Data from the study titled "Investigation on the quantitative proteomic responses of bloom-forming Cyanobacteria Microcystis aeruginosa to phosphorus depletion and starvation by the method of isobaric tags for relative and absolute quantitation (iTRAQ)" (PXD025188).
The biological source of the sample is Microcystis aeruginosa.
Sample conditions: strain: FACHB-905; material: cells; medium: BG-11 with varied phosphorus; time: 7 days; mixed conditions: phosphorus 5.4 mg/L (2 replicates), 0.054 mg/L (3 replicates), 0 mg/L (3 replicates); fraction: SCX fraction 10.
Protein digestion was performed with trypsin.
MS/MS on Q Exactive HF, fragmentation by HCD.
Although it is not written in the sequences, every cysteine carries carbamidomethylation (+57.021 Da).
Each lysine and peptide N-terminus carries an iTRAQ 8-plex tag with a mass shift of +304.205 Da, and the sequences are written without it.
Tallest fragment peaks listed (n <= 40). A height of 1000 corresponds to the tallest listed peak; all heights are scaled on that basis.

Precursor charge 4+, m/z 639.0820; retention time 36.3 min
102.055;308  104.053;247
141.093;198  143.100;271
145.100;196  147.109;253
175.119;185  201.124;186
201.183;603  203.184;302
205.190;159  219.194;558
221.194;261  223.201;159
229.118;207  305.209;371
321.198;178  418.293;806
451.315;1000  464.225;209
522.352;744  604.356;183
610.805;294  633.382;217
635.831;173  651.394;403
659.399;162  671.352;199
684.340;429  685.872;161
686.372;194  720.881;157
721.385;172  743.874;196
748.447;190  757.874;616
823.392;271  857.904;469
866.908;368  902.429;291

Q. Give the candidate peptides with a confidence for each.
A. IAN[+0.9840]DTERDFFMSAVEAK
ID confidence: 0.98

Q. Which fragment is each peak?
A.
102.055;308[Imm-E]  104.053;247[Imm-M]
141.093;198[unknown]  143.100;271[unknown]
145.100;196[unknown]  147.109;253[unknown]
175.119;185[unknown]  201.124;186[VE-28 internal]
201.183;603[unknown]  203.184;302[unknown]
205.190;159[unknown]  219.194;558[unknown]
221.194;261[unknown]  223.201;159[unknown]
229.118;207[VE internal]  305.209;371[cleaved tag]
321.198;178[unknown]  418.293;806[b1]
451.315;1000[y1]  464.225;209[unknown]
522.352;744[y2]  604.356;183[b3]
610.805;294[b8^2+]  633.382;217[y3-18]
635.831;173[unknown]  651.394;403[y3]
659.399;162[unknown]  671.352;199[unknown]
684.340;429[b9^2+]  685.872;161[unknown]
686.372;194[unknown]  720.881;157[unknown]
721.385;172[unknown]  743.874;196[unknown]
748.447;190[unknown]  757.874;616[b10^2+]
823.392;271[b11^2+]  857.904;469[b12-18^2+]
866.908;368[b12^2+]  902.429;291[b13^2+]